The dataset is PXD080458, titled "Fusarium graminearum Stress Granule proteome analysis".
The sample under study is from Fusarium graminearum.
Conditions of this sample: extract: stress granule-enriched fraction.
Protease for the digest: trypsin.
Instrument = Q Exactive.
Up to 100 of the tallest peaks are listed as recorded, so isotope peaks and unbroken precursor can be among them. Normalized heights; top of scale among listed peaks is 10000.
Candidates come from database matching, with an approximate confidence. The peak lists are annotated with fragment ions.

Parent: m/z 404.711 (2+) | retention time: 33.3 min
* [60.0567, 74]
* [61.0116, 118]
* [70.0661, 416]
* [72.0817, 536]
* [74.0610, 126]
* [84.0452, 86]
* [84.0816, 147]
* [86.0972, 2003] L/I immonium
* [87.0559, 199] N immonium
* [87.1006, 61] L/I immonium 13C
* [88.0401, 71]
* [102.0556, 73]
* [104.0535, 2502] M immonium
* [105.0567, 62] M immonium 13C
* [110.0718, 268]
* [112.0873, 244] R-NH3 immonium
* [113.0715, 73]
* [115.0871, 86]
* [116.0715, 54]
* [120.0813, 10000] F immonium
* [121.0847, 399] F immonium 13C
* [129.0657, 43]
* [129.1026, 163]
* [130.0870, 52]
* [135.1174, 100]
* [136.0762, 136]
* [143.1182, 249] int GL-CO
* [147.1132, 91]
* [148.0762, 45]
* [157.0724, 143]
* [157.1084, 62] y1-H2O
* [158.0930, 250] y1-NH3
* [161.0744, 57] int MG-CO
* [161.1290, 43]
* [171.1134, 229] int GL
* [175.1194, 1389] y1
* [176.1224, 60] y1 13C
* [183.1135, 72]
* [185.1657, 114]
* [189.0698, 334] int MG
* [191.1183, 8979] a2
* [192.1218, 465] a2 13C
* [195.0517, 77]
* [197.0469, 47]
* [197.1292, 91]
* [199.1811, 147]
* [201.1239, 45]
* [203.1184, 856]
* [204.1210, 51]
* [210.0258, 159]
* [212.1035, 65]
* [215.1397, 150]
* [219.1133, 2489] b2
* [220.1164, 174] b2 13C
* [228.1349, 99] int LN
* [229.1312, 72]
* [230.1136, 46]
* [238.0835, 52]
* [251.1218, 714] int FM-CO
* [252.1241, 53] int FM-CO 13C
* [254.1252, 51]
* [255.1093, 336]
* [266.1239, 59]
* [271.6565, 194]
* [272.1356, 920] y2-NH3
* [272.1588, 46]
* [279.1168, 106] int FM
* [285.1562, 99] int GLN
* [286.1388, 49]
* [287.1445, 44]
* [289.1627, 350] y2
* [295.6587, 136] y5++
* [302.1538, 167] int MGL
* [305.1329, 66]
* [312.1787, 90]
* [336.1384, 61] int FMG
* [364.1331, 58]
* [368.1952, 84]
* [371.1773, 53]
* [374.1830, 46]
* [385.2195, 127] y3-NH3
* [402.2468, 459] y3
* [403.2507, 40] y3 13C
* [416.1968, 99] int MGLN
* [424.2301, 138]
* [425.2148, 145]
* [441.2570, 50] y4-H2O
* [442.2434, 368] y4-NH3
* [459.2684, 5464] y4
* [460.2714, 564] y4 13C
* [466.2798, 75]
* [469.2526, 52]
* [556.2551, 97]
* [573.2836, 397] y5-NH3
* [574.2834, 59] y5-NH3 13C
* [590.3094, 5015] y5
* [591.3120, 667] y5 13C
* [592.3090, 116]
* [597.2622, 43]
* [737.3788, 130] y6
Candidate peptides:
* AFMGLNR (prob. 99%)
Molecular formula: C35H57N11O9S
Explained intensity: 87%
Cleavages seen: 6 of 6
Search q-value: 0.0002
From protein: Uncharacterized protein (FUG_LOCUS407377, A0A4U9EZ64)
Residues: 301-307
Species: Gibberella zeae
Residues the ladder does not order: none